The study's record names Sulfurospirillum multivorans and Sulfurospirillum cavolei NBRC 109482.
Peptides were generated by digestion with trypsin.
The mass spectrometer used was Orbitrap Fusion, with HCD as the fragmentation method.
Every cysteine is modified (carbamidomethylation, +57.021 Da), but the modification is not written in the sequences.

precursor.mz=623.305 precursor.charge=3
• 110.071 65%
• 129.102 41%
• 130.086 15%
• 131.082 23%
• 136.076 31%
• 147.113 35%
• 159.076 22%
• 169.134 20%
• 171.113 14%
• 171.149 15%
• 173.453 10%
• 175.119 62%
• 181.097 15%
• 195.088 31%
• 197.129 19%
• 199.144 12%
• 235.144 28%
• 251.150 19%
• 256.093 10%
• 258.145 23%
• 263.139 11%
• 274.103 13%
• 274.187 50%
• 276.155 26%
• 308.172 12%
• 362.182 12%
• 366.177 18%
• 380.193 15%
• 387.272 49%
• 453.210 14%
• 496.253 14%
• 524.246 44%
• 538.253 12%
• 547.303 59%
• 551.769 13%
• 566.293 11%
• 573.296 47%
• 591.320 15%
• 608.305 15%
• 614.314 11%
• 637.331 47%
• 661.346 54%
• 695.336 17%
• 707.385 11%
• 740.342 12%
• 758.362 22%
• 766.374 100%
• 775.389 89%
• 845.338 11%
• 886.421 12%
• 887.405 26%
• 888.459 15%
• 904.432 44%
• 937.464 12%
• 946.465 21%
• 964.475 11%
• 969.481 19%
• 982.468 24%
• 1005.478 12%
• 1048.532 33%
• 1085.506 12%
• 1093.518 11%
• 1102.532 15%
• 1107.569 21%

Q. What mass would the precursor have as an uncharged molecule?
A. Result 1866.893 Da; calc: (m/z − 1.00728) × 3.

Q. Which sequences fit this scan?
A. ASDIHIEPTENNCIVR
Conf.: secure, 99%
Alternative assignments: none found

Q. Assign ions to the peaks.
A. y1 +R = 175.119 | y2 +V = 274.187 | y3 +I = 387.272 | y4 +C = 547.303 | y5 +N = 661.346 | y6 +N = 775.389 | y7 +E = 904.432 | y8 +T = 1005.478 | y9 +P = 1102.532 | y9++ = 551.769 | b2 +AS = 159.076 | b3 +D = 274.103 | b5 +IH = 524.246 | b6 +I = 637.331 | b7 +E = 766.374 | b9 +PT = 964.475 | b10 +E = 1093.518 | y6-NH3 = 758.362 | y7-H2O = 886.421 | y7-NH3 = 887.405 | y9-NH3 = 1085.506 | b3-H2O = 256.093 | b9-H2O = 946.465 | b10-H2O++ = 538.253 | a2 = 131.082 | a5 = 496.253 | int(IH) = 251.150 | int(HIE-H2O) = 362.182 | int(DIH) = 366.177 | int(HIE) = 380.193 | int(SDIH) = 453.210 | imm H = 110.071
Likely also present: HGINATLFDEK (2+, m/z 622.82): y1 = 147.113 | b2 = 195.088 | y2 = 276.155 | b3 = 308.172 | b7 = 707.385 | y8 = 937.464 | b9 = 969.481 | y10 = 1107.569